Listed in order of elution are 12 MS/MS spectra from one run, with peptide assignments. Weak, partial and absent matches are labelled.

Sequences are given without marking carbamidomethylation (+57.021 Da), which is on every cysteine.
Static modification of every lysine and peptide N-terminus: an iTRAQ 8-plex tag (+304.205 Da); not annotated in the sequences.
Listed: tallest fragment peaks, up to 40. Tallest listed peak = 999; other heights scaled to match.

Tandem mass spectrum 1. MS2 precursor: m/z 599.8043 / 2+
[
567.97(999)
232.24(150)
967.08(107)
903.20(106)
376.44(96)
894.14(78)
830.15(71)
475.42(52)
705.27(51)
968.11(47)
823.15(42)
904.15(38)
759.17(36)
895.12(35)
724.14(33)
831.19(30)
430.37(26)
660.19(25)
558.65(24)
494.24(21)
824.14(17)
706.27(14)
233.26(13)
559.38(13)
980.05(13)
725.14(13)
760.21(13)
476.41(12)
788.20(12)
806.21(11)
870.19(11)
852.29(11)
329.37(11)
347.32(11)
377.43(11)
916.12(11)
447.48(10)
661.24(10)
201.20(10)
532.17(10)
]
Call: AVTEM[+15.9949]N[+0.9840]GR
Probability: 99%
Mods: oxidation on M5 and deamidation on N6 | Precursor error: -2.2 ppm | Bond coverage: 4 of 7 | Observed mass: 1197.594 Da
Annotated peaks: {"y2": 232.24, "b1": 376.44, "b2": 475.42, "b4": 705.27, "y7": 823.15, "y6": 724.14, "y4": 494.24, "y7 iso1": 824.14, "y6 iso1": 725.14, "b2 iso1": 476.41, "b1 iso1": 377.43}

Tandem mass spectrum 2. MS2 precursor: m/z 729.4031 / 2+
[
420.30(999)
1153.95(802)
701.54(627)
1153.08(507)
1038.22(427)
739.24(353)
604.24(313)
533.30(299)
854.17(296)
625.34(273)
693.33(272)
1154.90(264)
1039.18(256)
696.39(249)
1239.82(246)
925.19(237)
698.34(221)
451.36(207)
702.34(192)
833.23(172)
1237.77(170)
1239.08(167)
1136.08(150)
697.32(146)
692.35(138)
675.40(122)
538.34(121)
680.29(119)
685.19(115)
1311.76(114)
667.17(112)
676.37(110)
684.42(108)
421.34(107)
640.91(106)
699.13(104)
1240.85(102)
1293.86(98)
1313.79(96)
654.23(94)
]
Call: DLAN[+0.9840]NSSK
Probability: 85%
Other candidates: DLANN[+0.9840]SSK (confidence 15%)
Mods: deamidation on N4 | Precursor error: -4.6 ppm | Bond coverage: 7 of 7 | Protein: Trifunctional enzyme subunit alpha, mitochondrial (Hadha, Q64428) | Residues: 752-759 | Observed mass: 1456.792 Da
Annotated peaks (top candidate): {"b1": 420.30, "y7": 1038.22, "y4": 739.24, "b3": 604.24, "b2": 533.30, "y5": 854.17, "y3": 625.34, "y7 iso1": 1039.18, "y6": 925.19, "y1": 451.36, "b5": 833.23, "y2": 538.34, "b1 iso1": 421.34}

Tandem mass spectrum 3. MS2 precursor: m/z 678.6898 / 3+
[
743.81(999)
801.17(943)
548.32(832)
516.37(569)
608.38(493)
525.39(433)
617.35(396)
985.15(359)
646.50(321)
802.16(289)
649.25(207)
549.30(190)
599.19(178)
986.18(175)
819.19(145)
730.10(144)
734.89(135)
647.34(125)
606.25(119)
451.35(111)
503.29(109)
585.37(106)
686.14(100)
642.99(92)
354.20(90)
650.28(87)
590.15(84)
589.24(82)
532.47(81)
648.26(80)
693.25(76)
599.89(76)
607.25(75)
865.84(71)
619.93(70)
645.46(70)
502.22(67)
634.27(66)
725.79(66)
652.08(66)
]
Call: AED[-18.0106]GAAPSPSSETPK
Probability: 40%
Other candidates: AE[-18.0106]DGAAPSPSSETPK (confidence 20%); AEDGAAPSPS[-18.0106]SETPK (confidence 15%); AEDGAAPS[-18.0106]PSSETPK (confidence 10%); another sequence or form (confidence 15%)
Protein: Myristoylated alanine-rich C-kinase substrate (Marcks, P30009) | Residues: 131-145 | Observed mass: 2033.048 Da
Annotated peaks (top candidate): {"b13^2": 743.81, "b6": 801.17, "y2": 548.32, "y7^2": 525.39, "y9^2": 617.35, "b8": 985.15, "b6 iso1": 802.16, "y3": 649.25, "y2 iso1": 549.30, "b8 iso1": 986.18, "b5": 730.10, "b13-H2O^2": 734.89, "y1": 451.35, "b10^2": 585.37, "y3 iso1": 650.28, "b12^2": 693.25}

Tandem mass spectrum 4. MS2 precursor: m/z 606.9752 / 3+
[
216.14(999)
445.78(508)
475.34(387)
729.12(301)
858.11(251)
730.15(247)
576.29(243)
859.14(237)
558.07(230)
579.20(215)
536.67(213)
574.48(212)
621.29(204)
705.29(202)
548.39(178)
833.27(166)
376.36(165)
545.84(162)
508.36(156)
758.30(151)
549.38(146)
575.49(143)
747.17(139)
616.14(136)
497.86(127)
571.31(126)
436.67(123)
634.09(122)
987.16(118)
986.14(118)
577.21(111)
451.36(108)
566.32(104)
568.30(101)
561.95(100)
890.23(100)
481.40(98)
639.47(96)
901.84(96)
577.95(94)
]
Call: unassigned
Observed mass: 1817.904 Da

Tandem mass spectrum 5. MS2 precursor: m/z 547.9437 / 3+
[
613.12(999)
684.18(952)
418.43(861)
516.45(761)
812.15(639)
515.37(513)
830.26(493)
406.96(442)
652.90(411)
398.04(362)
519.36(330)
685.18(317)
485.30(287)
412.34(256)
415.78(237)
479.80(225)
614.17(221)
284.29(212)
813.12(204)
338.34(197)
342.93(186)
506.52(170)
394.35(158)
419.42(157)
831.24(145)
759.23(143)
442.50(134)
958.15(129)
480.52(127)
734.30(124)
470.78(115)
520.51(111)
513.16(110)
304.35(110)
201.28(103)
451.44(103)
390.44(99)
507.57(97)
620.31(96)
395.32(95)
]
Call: LEPN[+0.9840]AQAQM[+15.9949]YR
Probability: 90%
Mods: deamidation on N4 and oxidation on M9 | Precursor error: -2.6 ppm | Bond coverage: 7 of 10 | Protein: AP-2 complex subunit alpha (Ap2a1, A0A8I6A4J2) | Residues: 985-995 | Observed mass: 1640.809 Da
Annotated peaks: {"y4": 613.12, "y5": 684.18, "y6": 812.15, "b7^2": 515.37, "b5": 830.26, "y6^2 or b5-H2O^2": 406.96, "b9^2": 652.90, "a2": 519.36, "y5 iso1": 685.18, "y3": 485.30, "b5^2": 415.78, "b6^2": 479.80, "y4 iso1": 614.17, "y6 iso1": 813.12, "y5^2": 342.93, "b5 iso1": 831.24, "b4": 759.23, "y7^2": 442.50, "b10^2": 734.30, "b6-H2O^2": 470.78}

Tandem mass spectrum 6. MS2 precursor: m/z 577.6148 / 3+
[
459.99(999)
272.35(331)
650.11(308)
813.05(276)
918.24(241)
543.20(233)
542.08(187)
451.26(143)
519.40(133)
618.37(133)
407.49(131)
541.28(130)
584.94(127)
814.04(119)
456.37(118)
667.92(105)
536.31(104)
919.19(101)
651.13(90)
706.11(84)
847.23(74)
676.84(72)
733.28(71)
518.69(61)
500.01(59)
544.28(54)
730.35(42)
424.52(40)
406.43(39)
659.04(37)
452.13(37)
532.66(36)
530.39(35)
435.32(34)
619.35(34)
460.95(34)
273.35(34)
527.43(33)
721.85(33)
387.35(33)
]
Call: no peptide assigned
Observed mass: 1729.823 Da

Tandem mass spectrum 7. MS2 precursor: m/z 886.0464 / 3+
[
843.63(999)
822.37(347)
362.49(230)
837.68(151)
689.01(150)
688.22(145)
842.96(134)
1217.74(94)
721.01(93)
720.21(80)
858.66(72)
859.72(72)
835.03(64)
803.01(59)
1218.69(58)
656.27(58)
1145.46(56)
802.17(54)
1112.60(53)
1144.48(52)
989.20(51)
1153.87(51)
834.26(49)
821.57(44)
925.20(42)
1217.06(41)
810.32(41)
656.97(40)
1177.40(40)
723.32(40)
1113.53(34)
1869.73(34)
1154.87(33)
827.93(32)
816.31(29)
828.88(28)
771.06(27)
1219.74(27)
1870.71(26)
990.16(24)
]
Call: SM[+15.9949]GYDDLDYGM[+31.9898]MSDYGTARR
Probability: 20%
Other candidates: SM[+15.9949]GYDDLDYGMM[+31.9898]SDYGTARR (confidence 15%); another sequence or form (confidence 65%)
Observed mass: 2655.117 Da
Annotated peaks (top candidate): {"y6^2": 362.49, "y12^2": 720.21, "b6": 989.20, "y14^2": 834.26, "y8": 925.20, "y6": 723.32, "b6 iso1": 990.16}

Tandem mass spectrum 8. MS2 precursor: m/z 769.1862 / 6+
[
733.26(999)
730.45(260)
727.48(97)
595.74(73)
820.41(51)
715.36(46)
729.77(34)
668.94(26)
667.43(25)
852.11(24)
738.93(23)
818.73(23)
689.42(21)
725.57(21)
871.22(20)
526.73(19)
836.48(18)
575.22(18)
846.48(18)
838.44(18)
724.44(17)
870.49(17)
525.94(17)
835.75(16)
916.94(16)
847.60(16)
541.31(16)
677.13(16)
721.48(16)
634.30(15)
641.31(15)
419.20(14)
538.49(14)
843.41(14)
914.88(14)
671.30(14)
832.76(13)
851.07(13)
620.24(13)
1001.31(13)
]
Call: DVVDHMTIHM[+15.9949]DDSDSITVSEQSEPSAECWQNMYK isolated at M+1
Probability: 15%
Other candidates: DVVDHMTIHMDDSDSITVSEQSEPSAECWQNM[+15.9949]YK isolated at M+1 (confidence 10%); DVVDHM[+15.9949]TIHMDDSDSITVSEQSEPSAECWQNMYK isolated at M+1 (confidence 5%); another sequence or form (confidence 70%)
Observed mass: 4609.074 Da (M+1 peak)
Annotated peaks (top candidate): {"b4": 733.26, "y3-H2O": 727.48, "b4-H2O": 715.36, "y7^2": 667.43}

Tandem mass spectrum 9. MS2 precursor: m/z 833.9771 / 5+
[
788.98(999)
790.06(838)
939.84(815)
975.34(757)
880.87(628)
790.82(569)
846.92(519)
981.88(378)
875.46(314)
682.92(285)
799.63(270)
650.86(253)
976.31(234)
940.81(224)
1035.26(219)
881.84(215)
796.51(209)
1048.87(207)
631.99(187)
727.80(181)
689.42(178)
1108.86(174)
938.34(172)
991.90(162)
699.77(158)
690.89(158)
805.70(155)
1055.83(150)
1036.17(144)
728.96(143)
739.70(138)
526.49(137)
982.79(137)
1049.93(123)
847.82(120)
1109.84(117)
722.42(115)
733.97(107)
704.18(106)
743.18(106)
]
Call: IEHTYTGGVDSDLGEAM[+15.9949]SDCDPDGPLM[+31.9898]CHTTK
Probability: 35%
Other candidates: another sequence or form (confidence 65%)
Observed mass: 4164.849 Da
Annotated peaks: {"b15^2": 939.84, "b16^2": 975.34, "b13^2": 846.92, "b14^2": 875.46, "b17^2": 1048.87, "b9^2": 631.99, "b10^2": 689.42, "y16^2": 1108.86, "y14^2": 991.90}

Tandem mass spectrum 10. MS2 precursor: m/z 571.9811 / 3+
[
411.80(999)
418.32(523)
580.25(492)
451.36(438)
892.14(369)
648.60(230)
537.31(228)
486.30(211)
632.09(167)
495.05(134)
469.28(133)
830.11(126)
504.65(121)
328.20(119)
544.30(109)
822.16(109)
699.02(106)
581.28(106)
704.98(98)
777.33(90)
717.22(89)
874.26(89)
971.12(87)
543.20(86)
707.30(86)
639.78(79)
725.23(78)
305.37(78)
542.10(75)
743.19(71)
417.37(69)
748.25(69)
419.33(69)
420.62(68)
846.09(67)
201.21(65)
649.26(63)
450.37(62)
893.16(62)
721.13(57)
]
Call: LFPDDPYE[-18.0106]K
Probability: 55%
Other candidates: LFPDD[-18.0106]PYEK (confidence 15%); another sequence or form (confidence 30%)
Observed mass: 1712.921 Da
Annotated peaks (top candidate): {"y4^2": 411.80, "b1": 418.32, "y1": 451.36, "b5": 892.14, "y8^2": 648.60, "a2": 537.31, "b6-H2O^2": 486.30, "b8^2": 632.09, "b6^2": 495.05, "y5^2": 469.28, "y2-H2O": 544.30, "y4": 822.16, "b4": 777.33, "y3-H2O": 707.30, "y8-H2O^2": 639.78, "y3": 725.23, "b1 iso1": 419.33, "b5 iso1": 893.16}

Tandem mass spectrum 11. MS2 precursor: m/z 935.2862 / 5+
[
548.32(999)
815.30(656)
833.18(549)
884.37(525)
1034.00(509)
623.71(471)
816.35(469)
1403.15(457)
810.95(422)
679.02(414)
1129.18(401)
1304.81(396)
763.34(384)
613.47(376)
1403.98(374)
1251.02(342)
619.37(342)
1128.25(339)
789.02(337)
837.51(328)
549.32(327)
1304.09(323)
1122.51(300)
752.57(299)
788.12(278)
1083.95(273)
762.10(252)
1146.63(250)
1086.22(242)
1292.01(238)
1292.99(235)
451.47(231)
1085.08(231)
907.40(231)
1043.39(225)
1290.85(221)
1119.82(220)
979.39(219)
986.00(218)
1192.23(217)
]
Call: GAKADTPIEEFTPTPAFPALQYLESVDEGGVAW[+31.9898]QAGLR
Probability: 35%
Other candidates: another sequence or form (confidence 65%)
Observed mass: 4671.395 Da
Annotated peaks: {"y7": 833.18, "b11^2": 884.37, "b14^2": 1034.00, "y26^2": 1403.15, "b10^2": 810.95, "a3": 837.51, "y24^2": 1304.09, "y6": 762.10, "y12": 1290.85}

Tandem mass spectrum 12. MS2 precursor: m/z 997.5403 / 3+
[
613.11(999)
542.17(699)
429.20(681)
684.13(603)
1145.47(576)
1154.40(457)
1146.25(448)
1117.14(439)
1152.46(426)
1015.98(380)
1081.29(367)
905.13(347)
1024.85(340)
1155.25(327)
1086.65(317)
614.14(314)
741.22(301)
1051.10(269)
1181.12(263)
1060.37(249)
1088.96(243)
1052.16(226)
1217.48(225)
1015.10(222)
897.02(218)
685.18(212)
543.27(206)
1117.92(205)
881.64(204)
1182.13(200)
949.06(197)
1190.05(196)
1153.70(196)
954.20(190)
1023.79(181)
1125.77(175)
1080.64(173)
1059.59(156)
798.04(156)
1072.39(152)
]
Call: AVPSARAHPAAGAVPGASAMSAAARAAAAR isolated at M+1
Probability: 60%
Other candidates: DFREKNMDYMRPDIVALLR (confidence 10%); another sequence or form (confidence 30%)
Observed mass: 2989.599 Da (M+1 peak)
Annotated peaks (top candidate): {"b22^2": 1117.14, "b23^2": 1152.46}

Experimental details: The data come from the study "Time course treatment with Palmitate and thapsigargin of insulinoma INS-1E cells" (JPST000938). Sample species: Rattus rattus. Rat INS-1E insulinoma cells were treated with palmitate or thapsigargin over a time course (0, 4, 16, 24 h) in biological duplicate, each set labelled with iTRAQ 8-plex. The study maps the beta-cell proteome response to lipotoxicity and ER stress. Recorded for this sample: material: INS-1E insulinoma cells; strain: INS-1E. The protease used was trypsin. Note that the data were acquired on LTQ Orbitrap Velos with CID fragmentation. The fragment scans are low resolution (about ±0.5 m/z).